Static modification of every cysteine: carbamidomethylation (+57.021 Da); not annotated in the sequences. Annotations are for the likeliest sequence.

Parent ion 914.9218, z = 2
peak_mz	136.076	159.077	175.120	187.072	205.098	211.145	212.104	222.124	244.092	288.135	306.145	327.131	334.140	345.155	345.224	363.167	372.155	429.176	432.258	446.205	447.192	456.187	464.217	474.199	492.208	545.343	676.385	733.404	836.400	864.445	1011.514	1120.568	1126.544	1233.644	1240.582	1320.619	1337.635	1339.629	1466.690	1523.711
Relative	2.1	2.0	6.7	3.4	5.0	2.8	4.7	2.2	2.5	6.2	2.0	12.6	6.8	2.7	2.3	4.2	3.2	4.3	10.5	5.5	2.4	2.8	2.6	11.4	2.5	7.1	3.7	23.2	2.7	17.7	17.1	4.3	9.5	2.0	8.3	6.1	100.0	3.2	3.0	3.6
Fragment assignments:
* 159.08 = b2
* 175.12 = y1
* 187.07 = int GE
* 205.10 = int FG
* 212.10 = int PN
* 288.14 = b3-H2O
* 306.15 = b3
* 327.13 = int PND
* 334.14 = int FGE
* 345.16 = b4-H2O
* 345.22 = y3
* 363.17 = b4
* 432.26 = y4
* 464.22 = a5
* 474.20 = b5-H2O
* 492.21 = b5
* 545.34 = y5
* 676.39 = y6
* 733.40 = y7
* 864.45 = y8
* 1011.51 = y9
* 1126.54 = y10
* 1240.58 = y11
* 1320.62 = y12-NH3
* 1337.64 = y12
* 1466.69 = y13
* 1523.71 = y14
Proposed peptide: GTFGEPNDFMGMISAVR
Conf.: 0.99
Close rivals: -
Molecular formula: C79H121N21O25S2
Mass error: +0.4 ppm
Intensity explained: 88%
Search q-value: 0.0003
Protein: Alpha-1,4 glucan phosphorylase (SMACR_09126, A0A8S8ZGG3)
Residues: 801-817
Species: Sordaria macrospora
Precursor neutral mass: 1827.829 Da
Order not fixed by the main ion series: G1-T2, A15-V16

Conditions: The analysed material came from Sordaria macrospora. The sample: material: mycelium; medium: Sordaria Westergaard's medium with 50 nM biotin and 40 mg/L arginine; time: 4 days growth; treatment: biotin boost 10 µM, 30 min; extract: biotin affinity purification (Strep-Tactin). The peptides come from proteins digested with trypsin. The measurements were made on Q Exactive HF. Fragment peaks have been charge-reduced to 1+ wherever their charge could be determined.